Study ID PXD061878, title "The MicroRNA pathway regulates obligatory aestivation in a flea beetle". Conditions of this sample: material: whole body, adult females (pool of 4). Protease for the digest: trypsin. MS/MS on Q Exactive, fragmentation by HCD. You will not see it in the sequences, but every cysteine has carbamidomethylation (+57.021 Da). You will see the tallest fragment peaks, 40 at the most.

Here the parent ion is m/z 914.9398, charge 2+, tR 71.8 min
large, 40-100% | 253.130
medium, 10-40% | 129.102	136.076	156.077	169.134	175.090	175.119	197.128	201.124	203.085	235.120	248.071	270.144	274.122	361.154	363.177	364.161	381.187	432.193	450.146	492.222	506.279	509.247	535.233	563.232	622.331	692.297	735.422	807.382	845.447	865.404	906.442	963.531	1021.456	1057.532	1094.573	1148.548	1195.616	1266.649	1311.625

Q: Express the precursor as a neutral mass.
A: The value is 1827.865 Da, the product of (m/z − 1.00728) and 2.

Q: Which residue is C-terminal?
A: Arginine, R.

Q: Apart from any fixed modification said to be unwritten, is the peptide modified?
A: Modifications to report: none.

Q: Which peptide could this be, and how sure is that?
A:
1) VPSSFYNQVWDVMTR [near certain]

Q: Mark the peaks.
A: 136.08 = imm. Y, 906.44 = y(7), 509.25 = y(8)-NH3++, 1311.63 = y(10), 1148.55 = y(9), 807.38 = y(6), 865.40 = y(14)++, 169.13 = a(2), 175.12 = y(1), 197.13 = b(2), 506.28 = y(4)

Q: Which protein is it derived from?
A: Phosphorylase b kinase regulatory subunit (PSYICH_LOCUS8431, A0A9P0D2N4), residues 923 to 937.

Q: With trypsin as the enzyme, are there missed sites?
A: Zero missed sites.

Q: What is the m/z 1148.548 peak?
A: mz=1148.548; ion=y(9); description=the last 9 residues (NQVWDVMTR), charge 1+

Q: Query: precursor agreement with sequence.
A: Calc. m/z 914.9380, error +2.0 ppm.